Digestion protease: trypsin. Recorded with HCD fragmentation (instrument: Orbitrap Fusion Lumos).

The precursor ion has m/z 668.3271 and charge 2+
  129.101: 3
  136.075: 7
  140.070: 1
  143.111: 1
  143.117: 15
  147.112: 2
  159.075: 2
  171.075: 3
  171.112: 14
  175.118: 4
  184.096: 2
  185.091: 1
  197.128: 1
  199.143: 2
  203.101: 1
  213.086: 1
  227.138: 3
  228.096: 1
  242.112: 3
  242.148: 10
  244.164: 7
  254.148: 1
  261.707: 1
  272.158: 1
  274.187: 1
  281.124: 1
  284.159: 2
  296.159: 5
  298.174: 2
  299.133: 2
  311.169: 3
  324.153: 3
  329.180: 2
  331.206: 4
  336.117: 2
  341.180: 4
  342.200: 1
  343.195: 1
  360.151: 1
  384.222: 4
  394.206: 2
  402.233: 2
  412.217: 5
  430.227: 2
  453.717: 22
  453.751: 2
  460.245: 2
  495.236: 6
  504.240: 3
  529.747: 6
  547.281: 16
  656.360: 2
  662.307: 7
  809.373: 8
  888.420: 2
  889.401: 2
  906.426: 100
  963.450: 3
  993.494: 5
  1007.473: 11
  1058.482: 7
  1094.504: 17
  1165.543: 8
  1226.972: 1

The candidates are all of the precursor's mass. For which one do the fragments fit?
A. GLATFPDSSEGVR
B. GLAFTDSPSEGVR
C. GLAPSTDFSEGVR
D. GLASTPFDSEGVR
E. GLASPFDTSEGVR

It is D, GLASTPFDSEGVR. b and y ion matches: 10 for A, 9 for B, 10 for C, 17 for D and 12 for E.

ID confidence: 0.99
Marked peaks:
  143.117 a2
  159.075 internal AS
  171.112 b2
  175.118 y1
  242.148 b3
  254.148 internal LAS-18
  272.158 internal LAS
  274.187 y2
  311.169 b4-18
  329.180 b4
  331.206 y3
  360.151 internal PFD
  402.233 a5
  412.217 b5-18
  430.227 b5
  453.717 y8(2+)
  460.245 y4
  495.236 y9-18(2+)
  504.240 y9(2+)
  547.281 y5
  662.307 y6
  809.373 y7
  888.420 y8-18
  889.401 y8-17
  906.426 y8
  1007.473 y9
  1094.504 y10
  1165.543 y11